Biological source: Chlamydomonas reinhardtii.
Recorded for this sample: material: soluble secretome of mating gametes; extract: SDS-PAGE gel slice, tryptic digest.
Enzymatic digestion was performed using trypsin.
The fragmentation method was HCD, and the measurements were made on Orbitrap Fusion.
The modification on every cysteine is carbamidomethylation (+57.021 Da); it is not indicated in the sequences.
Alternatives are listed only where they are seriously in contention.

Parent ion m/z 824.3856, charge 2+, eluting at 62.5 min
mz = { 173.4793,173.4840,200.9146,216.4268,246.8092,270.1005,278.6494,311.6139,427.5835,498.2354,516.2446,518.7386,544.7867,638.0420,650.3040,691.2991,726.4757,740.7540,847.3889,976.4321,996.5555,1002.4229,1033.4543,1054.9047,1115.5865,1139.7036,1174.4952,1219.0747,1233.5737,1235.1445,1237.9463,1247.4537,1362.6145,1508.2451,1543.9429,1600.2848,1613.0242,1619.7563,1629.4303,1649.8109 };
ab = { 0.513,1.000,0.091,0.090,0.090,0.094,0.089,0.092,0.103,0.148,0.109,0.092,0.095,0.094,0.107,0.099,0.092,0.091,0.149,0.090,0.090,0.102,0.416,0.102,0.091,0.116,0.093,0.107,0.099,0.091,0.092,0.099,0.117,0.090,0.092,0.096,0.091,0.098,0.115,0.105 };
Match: VWETVGEGVTNEDGR
Chance of being right: 0.99
PTMs: none
Molecular formula: C69H106N20O27
Precursor error: +1.8 ppm
Bond coverage: 7 of 14
Source protein: Uncharacterized protein (CHLRE_17g735950v5, A8JC88)
Position in protein: 223-237
Neutral mass: 1646.757 Da
Peak assignments:
498.2354	b4-18
516.2446	b4
691.2991	y6
847.3889	y8
976.4321	y9
1033.4543	y10
1233.5737	y12
1362.6145	y13